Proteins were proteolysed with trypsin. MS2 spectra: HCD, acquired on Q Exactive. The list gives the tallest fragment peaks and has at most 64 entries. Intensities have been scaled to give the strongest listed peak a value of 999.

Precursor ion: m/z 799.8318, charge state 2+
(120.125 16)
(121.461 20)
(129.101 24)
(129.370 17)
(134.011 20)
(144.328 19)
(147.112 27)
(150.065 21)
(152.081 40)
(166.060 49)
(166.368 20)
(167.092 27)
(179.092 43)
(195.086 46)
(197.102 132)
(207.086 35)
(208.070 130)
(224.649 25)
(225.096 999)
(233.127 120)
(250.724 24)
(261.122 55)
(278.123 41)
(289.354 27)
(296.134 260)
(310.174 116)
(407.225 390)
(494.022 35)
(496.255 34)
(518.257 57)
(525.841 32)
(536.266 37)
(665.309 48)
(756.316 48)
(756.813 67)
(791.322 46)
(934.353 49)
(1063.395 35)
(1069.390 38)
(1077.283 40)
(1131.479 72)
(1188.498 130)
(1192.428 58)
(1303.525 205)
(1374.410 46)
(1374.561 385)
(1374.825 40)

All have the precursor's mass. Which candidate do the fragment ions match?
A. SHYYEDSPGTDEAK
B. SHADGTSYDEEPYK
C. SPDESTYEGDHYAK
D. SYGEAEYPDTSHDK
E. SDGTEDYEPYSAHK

The answer is B.

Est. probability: 0.99
Peak annotations:
147.112 y1
310.174 y2
407.225 y3
536.266 y4
665.309 y5
1131.479 y9
1188.498 y10
1303.525 y11
1374.561 y12
756.316 y13++
225.096 b2
296.134 b3
934.353 b9
1063.395 b10
1192.428 b11
129.101 y1-H2O
518.257 y4-H2O
207.086 b2-H2O
278.123 b3-H2O
197.102 a2
791.322 parent-NH3++
233.127 int PY-CO
261.122 int PY
756.813 y13++ iso1